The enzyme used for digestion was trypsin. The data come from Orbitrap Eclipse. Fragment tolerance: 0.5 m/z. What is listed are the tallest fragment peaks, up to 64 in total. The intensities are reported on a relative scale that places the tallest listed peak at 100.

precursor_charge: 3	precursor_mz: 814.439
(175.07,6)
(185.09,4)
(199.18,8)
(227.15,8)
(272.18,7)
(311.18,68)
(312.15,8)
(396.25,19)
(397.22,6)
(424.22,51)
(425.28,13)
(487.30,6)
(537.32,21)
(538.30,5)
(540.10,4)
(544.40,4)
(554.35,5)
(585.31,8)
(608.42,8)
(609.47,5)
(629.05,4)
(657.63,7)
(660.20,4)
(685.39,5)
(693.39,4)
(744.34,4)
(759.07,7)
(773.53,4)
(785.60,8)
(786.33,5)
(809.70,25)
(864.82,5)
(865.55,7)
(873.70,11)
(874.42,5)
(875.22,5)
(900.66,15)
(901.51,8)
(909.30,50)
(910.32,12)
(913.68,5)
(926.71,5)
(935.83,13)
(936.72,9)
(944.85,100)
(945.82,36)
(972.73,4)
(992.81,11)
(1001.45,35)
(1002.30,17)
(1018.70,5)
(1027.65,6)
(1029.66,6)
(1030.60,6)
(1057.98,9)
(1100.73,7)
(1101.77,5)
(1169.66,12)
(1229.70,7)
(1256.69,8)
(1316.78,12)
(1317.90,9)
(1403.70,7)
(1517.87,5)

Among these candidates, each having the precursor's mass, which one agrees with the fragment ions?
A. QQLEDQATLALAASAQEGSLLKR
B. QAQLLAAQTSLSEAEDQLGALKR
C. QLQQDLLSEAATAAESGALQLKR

Answer: B (QAQLLAAQTSLSEAEDQLGALKR).

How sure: secure
Annotated peaks: 175.07 y1, 311.18 b3-NH3, 424.22 b4-NH3, 425.28 b4-NH3 isotope, 487.30 y4, 537.32 b5-NH3, 538.30 b5-NH3 isotope, 540.10 y15 3+, 544.40 y5, 554.35 b5, 608.42 b6-NH3, 657.63 y6, 759.07 y14 2+, 785.60 y7, 809.70 y15 2+, 873.70 y16 2+, 900.66 y8, 901.51 y8 isotope, 909.30 y17 2+, 935.83 y18-H2O 2+ or y18-NH3 2+, 944.85 y18 2+, 1001.45 y19 2+, 1029.66 y9, 1057.98 y20 2+, 1100.73 y10, 1101.77 y10 isotope, 1229.70 y11, 1316.78 y12, 1317.90 y12 isotope